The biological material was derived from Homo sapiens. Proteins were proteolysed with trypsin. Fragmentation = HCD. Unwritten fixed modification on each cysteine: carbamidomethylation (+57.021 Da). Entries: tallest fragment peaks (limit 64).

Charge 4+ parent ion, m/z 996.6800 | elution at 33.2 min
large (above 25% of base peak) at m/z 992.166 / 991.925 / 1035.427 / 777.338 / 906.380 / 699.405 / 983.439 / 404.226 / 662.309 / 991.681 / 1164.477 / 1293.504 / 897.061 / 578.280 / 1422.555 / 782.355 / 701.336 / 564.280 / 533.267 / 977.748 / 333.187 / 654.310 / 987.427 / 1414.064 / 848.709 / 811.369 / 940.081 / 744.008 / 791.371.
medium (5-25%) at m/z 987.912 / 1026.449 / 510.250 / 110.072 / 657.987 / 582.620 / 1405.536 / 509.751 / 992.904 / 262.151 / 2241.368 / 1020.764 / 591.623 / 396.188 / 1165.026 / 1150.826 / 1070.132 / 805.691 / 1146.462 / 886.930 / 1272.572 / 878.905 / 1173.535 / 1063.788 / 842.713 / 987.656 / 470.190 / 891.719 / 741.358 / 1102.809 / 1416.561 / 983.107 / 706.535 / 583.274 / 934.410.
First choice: [+42.0106]-QGEDLAHVQHPTGAGPHAQEEDSQEEEEEDEEAASR
P(correct): 90%
Next best: none
Elemental formula: C160H239N49O71
Monoisotopic mass: 3982.6597 Da
Mass error: +7.8 ppm
Intensity explained: 41%
Bond coverage: 12 of 35
Protein's organism: Homo sapiens
Precursor neutral mass: 3982.691 Da
Residues the ladder does not order: Q1-H10, P11-Q24, S35-R36
Fragment assignments: 262.151: y(2), 333.187: y(3), 404.226: y(4), 533.267: y(5), 662.309: y(6), 777.338: y(7), 906.380: y(8), 1035.427: y(9), 1164.477: y(10), 1293.504: y(11), 1422.555: y(12), 1414.064: y(26)(2+), 1146.462: y(10)-H2O, 1405.536: y(12)-NH3, 878.905: b(17)-H2O(2+), 1165.026: b(22)-H2O(2+), 1272.572: b(24)-H2O(2+), 992.166: prec-H2O(4+), 110.072: imm. H